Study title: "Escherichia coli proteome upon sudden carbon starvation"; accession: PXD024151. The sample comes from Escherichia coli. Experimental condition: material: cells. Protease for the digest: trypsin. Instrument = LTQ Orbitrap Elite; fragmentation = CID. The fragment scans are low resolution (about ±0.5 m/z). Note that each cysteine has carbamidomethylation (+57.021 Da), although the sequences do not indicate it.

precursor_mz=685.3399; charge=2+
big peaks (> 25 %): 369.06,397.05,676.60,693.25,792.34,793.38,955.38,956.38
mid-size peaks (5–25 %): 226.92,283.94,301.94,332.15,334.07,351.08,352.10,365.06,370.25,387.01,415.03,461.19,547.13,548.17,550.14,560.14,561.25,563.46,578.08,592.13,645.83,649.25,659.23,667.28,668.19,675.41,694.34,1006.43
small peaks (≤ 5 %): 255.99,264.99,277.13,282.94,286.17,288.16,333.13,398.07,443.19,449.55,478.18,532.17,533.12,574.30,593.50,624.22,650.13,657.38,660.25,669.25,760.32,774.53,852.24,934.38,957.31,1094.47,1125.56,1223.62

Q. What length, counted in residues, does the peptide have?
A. It contains 12 residues.

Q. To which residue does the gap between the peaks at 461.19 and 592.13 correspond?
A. The interval measures 130.94 and matches methionine (M), residue mass 131.04.

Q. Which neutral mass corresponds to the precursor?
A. 1368.665 Da, calculated as (m/z − 1.00728) × 2.

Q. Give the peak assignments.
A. 332.15 -> y_3 +GKK, 461.19 -> y_4 +E, 592.13 -> y_5 +M, 693.25 -> y_6 +T, 792.34 -> y_7 +V, 955.38 -> y_8 +Y, 478.18 -> y_8++, 1125.56 -> y_10 +GI, 563.46 -> y_10++, 301.94 -> b_3 +EDG, 415.03 -> b_4 +I, 578.08 -> b_5 +Y, 443.19 -> y_4-H2O, 226.92 -> b_2-H2O, 283.94 -> b_3-H2O, 397.05 -> b_4-H2O, 560.14 -> b_5-H2O, 659.23 -> b_6-H2O, 760.32 -> b_7-H2O, 387.01 -> a_4, 550.14 -> a_5, 649.25 -> a_6, 676.60 -> p-H2O++, 561.25 -> b_5-H2O 13C, 660.25 -> b_6-H2O 13C, 694.34 -> y_6 13C, 793.38 -> y_7 13C, 956.38 -> y_8 13C

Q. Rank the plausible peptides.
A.
- EDGIYVTMEGKK | firm

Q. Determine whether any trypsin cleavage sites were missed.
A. Yes; the enzyme missed 1, after K11.

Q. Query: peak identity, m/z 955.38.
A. m/z: 955.38 | Ion: y_8 | Description: the last 8 residues (YVTMEGKK), charge 1+

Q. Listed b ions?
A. b3, b4 and b5.

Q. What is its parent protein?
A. Dihydrolipoyl dehydrogenase (lpdA, P0A9P2), residues 245 to 256.